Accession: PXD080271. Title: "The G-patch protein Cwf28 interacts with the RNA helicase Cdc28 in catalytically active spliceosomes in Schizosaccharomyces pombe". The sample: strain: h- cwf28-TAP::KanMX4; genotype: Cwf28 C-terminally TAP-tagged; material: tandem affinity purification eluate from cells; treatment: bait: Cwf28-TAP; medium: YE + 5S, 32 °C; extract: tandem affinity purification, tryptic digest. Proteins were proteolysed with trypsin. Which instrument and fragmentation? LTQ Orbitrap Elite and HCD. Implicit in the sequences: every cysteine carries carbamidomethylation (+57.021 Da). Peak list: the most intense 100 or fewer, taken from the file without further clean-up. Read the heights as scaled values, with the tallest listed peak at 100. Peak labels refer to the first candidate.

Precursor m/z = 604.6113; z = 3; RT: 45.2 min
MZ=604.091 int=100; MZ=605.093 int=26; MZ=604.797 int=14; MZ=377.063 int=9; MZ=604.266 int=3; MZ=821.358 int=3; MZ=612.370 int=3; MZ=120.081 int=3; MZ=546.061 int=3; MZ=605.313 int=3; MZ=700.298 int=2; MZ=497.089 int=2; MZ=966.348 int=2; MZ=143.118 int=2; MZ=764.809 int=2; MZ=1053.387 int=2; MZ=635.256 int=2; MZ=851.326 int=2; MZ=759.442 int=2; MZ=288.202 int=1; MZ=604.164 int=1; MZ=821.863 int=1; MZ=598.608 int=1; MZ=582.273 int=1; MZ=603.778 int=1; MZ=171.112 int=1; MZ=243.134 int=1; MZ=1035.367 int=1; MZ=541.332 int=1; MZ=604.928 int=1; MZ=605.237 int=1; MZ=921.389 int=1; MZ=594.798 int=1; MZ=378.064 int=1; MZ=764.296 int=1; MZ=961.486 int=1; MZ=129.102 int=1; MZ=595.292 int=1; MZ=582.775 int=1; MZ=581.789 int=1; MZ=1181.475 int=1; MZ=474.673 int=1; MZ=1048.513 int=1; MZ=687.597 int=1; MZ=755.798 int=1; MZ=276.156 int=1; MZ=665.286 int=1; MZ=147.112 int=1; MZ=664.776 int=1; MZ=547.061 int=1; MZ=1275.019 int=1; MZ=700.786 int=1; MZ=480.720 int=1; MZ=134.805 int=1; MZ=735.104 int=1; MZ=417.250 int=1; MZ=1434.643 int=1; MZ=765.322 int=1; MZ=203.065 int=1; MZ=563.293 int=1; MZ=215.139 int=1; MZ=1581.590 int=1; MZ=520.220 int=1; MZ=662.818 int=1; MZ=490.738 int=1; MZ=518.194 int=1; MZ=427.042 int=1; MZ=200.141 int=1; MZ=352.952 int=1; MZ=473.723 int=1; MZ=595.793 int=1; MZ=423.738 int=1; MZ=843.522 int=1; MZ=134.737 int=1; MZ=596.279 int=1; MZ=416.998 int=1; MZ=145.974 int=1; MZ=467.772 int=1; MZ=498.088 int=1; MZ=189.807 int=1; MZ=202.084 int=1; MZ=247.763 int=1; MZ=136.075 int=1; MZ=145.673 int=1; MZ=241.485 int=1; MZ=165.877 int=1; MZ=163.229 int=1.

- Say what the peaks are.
  147.112 = y1+; 276.156 = y2+; 520.220 = y4+; 635.256 = y5+; 764.296 = y6+; 851.326 = y7+; 966.348 = y8+; 1053.387 = y9+; 200.141 = b2+; 541.332 = b5+; 612.370 = b6+; 759.442 = b7+; 423.738 = b8++; 961.486 = b9+; 1048.513 = b10+; 129.102 = y1-H2O+; 474.673 = y8-H2O++; 1035.367 = y9-H2O+; 518.194 = y9-H2O++; 598.608 = p-H2O+++; 120.081 = imm. F

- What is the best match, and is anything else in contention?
  - KAVLEAFSDSEDEDEK - 0.99

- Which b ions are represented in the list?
  b2, b5, b6, b7, b8, b9 and b10.

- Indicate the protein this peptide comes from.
  Pre-mRNA-splicing factor cwf28 (cwf28, O43031), residues 4 to 19.